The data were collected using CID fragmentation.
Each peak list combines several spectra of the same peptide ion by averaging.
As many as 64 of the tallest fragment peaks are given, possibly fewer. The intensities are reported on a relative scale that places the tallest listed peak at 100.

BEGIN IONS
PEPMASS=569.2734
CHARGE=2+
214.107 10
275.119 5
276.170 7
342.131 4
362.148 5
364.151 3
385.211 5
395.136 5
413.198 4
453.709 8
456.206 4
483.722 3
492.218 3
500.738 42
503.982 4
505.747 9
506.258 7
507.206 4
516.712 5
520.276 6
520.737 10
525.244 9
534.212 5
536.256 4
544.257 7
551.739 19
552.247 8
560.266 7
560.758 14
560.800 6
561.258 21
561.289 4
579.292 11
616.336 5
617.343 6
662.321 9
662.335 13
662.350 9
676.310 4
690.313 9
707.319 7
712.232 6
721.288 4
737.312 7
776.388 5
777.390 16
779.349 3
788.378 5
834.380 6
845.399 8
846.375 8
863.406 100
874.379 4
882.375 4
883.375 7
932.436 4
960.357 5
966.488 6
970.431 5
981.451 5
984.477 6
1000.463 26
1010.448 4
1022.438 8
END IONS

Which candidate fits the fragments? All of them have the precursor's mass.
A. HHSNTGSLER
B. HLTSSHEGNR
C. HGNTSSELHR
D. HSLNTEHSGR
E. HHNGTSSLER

Chosen: A (HHSNTGSLER). The number of matched b and y ions is 10 for A, 2 for B, 2 for C, 3 for D and 6 for E.

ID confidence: confident, 99%
Peak labels: {"275.119": "b2", "362.148": "b3", "492.218": "y9-NH3++", "500.738": "y9++", "544.257": "y5-NH3", "560.266": "parent-H2O++", "560.758": "parent-NH3++", "561.289": "y5", "662.350": "y6", "721.288": "b7", "776.388": "y7", "834.380": "b8", "845.399": "y8-H2O", "846.375": "y8-NH3", "863.406": "y8", "1000.463": "y9"}